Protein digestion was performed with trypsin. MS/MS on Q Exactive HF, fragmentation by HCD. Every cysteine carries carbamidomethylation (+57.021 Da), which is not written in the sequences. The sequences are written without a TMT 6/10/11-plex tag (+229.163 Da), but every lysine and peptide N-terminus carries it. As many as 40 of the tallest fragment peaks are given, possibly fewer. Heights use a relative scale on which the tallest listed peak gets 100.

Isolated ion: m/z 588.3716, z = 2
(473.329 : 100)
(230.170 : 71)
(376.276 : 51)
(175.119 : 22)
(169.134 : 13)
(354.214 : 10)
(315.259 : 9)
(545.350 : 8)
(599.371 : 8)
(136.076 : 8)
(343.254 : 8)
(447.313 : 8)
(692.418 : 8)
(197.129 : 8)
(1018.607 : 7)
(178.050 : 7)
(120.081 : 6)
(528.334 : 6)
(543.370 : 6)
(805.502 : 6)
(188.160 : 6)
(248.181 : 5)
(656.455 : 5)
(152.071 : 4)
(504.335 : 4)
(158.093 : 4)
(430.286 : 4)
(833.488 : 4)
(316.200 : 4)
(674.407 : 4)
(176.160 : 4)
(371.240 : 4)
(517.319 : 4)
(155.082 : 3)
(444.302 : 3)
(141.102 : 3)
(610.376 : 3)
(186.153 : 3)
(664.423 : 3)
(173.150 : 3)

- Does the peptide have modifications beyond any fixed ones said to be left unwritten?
  No modification to report.

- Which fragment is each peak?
  175.119: y1+ +R | 371.240: y3+ +PV | 316.200: y5++ +FL | 833.488: y7+ +TT | 343.254: b1+ +I | 444.302: b2+ +T | 545.350: b3+ +T | 692.418: b4+ +F | 805.502: b5+ +L | 158.093: y1-NH3+ | 354.214: y3-NH3+ | 674.407: b4-H2O+ | 315.259: a1+ | 664.423: a4+ | 120.081: immonium F | 230.170: cleaved tag

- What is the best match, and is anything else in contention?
  ITTFLPVR
Probability correct: 0.99